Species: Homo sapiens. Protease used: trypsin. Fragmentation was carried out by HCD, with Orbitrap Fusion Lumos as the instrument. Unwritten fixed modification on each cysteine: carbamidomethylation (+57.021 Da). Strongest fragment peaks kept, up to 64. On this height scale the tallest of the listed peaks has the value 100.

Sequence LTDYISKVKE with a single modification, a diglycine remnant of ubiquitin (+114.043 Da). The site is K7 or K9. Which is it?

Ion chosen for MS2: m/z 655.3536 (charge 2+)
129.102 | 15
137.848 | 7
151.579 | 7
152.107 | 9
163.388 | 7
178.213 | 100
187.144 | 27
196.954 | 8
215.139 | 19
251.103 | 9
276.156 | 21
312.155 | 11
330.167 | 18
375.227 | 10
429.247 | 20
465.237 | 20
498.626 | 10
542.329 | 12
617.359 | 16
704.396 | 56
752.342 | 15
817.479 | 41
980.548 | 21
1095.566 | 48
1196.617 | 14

Modified at K7: LTDYISK(gg)VKE. When tested against y2 at 276.156 and y3 at 375.227, the placement at K7 holds and the placement at K9 does not.

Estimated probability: 99%
Labelled peaks: 187.144 [a2], 215.139 [b2], 276.156 [y2], 312.155 [b3-H2O], 330.167 [b3], 375.227 [y3], 429.247 [int(SK(gg)V)], 542.329 [int(ISK(gg)V)], 617.359 [y4], 704.396 [y5], 817.479 [y6], 980.548 [y7], 1095.566 [y8], 1196.617 [y9]